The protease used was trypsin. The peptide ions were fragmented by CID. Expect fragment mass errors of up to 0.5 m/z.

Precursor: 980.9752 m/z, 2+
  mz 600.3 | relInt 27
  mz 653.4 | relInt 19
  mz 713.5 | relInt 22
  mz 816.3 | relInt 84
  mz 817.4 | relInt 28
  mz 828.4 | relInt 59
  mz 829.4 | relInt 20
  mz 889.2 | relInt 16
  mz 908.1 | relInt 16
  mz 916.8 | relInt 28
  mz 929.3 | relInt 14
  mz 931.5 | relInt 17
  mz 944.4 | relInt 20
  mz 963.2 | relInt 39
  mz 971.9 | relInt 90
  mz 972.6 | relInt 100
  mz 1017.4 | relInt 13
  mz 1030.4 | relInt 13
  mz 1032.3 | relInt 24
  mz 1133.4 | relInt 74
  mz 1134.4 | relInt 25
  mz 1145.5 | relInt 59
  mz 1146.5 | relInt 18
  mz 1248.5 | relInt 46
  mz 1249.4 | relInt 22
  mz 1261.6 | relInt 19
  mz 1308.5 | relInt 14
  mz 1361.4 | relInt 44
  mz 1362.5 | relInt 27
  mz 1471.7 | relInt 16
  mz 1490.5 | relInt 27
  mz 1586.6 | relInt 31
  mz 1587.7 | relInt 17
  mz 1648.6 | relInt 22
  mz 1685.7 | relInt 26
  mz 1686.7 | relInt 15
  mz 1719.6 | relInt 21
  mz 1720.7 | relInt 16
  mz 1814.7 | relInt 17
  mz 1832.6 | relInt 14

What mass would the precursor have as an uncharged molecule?
(m/z − 1.00728) × 2 = 1959.936 Da.

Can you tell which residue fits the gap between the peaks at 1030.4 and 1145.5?
Difference 115.1, in line with aspartate (D) (residue mass 115.0).

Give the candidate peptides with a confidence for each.
KIASAELDTTDYYDVEK (firm, 99%)

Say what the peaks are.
[(653.4, "y5"), (816.3, "y6 +Y"), (1032.3, "y8 +TD"), (1133.4, "y9 +T"), (1248.5, "y10 +D"), (1361.4, "y11 +L"), (1490.5, "y12 +E"), (1648.6, "y14 +SA"), (1719.6, "y15 +A"), (1832.6, "y16 +I"), (916.8, "y16++"), (600.3, "b6"), (713.5, "b7 +L"), (828.4, "b8 +D"), (929.3, "b9 +T"), (1030.4, "b10 +T"), (1145.5, "b11 +D"), (1308.5, "b12 +Y"), (1471.7, "b13 +Y"), (1586.6, "b14 +D"), (1685.7, "b15 +V"), (1814.7, "b16 +E"), (908.1, "b16++ or y16-H2O++"), (971.9, "parent-H2O++"), (817.4, "y6 13C"), (829.4, "b8 13C"), (1134.4, "y9 13C"), (1146.5, "b11 13C"), (1249.4, "y10 13C"), (1362.5, "y11 13C"), (1587.7, "b14 13C"), (1686.7, "b15 13C"), (1720.7, "y15 13C")]

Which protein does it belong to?
Putative endopeptidase (SAMN02745229_03745, A0A1M6EM26, Butyrivibrio fibrisolvens), residues 243 to 259.

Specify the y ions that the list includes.
y5, y6, y8, y9, y10, y11, y12, y14, y15 and y16.